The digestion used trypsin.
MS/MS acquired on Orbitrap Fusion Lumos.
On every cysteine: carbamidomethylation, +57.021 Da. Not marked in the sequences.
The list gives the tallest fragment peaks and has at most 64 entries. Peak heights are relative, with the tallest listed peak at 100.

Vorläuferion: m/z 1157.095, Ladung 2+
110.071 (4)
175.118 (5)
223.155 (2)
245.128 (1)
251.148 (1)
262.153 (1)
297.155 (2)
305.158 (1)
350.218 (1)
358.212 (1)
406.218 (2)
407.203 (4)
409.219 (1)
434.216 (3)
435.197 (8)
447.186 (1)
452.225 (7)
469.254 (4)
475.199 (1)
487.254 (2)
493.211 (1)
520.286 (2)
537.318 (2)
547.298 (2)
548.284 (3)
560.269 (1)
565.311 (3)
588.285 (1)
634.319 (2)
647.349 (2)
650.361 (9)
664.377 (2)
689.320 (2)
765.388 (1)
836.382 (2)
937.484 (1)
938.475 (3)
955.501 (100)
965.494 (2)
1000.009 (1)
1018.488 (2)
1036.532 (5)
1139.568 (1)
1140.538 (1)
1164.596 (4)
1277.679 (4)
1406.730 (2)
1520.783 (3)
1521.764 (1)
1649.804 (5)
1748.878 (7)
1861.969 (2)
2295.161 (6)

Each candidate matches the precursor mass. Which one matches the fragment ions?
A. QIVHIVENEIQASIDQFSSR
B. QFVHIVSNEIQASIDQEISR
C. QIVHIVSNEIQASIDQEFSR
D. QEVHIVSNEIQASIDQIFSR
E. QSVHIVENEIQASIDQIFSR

Option E: QSVHIVENEIQASIDQIFSR.

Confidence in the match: 99%
Fragment ions: 110.071 imm(H), 175.118 y_1, 245.128 y_2-NH3, 262.153 y_2, 297.155 b_3-H2O, 350.218 VHI internal, 409.219 y_3, 434.216 b_4-H2O, 435.197 b_4-NH3, 452.225 b_4, 537.318 a_5, 547.298 b_5-H2O, 548.284 b_5-NH3, 565.311 b_5, 647.349 b_6-NH3, 650.361 y_5, 664.377 b_6, 765.388 y_6, 965.494 y_8, 1000.009 y_17++, 1018.488 b_9-H2O, 1036.532 y_9, 1164.596 y_10, 1277.679 y_11, 1406.730 y_12, 1520.783 y_13, 1649.804 y_14, 1748.878 y_15, 1861.969 y_16